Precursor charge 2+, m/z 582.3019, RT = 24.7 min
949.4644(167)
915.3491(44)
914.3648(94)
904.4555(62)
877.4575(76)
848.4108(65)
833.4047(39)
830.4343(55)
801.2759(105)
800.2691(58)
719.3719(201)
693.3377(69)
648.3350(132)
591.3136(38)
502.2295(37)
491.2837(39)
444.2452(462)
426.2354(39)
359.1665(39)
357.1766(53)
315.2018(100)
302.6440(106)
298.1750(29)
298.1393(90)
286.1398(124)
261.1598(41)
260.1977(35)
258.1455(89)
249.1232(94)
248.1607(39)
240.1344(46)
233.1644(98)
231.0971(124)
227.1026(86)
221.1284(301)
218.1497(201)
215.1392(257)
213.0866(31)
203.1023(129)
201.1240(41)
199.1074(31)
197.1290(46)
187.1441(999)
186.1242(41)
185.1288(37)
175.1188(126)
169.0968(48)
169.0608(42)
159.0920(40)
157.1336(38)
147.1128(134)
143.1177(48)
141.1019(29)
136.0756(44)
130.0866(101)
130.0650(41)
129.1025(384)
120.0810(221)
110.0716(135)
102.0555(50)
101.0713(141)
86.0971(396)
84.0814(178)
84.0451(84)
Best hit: TLTEAGFPEAK (confident)
Theoretical neutral mass: 1162.5870 Da | Precursor mass error: +1.9 ppm | Explained intensity: 64% | Bonds covered: 8 of 10 | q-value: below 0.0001
Peaks accounted for:
| m/z | ion |
|---|---|
| 147.1128 | y1 |
| 218.1497 | y2 |
| 444.2452 | y4 |
| 591.3136 | y5 |
| 648.3350 | y6 |
| 719.3719 | y7 |
| 848.4108 | y8 |
| 949.4644 | y9 |
| 215.1392 | b2 |
| 129.1025 | y1-H2O |
| 130.0866 | y1-NH3 |
| 201.1240 | y2-NH3 |
| 426.2354 | y4-H2O |
| 197.1290 | b2-H2O |
| 298.1750 | b3-H2O |
| 187.1441 | a2 |
| 199.1074 | internal PE-CO |
| 203.1023 | internal TE-CO |
| 213.0866 | internal TE-H2O |
| 227.1026 | internal PE |
| 231.0971 | internal TE |
| 298.1393 | internal PEA |
| 84.0451 | imm E-H2O |
| 84.0814 | imm K-NH3 |
| 86.0971 | imm L/I |
| 102.0555 | imm E |
| 120.0810 | imm F |

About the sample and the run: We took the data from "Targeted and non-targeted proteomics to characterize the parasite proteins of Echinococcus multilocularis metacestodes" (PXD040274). Organism: Echinococcus multilocularis. Enzymatic digestion was performed using trypsin. Fragmentation was done with HCD.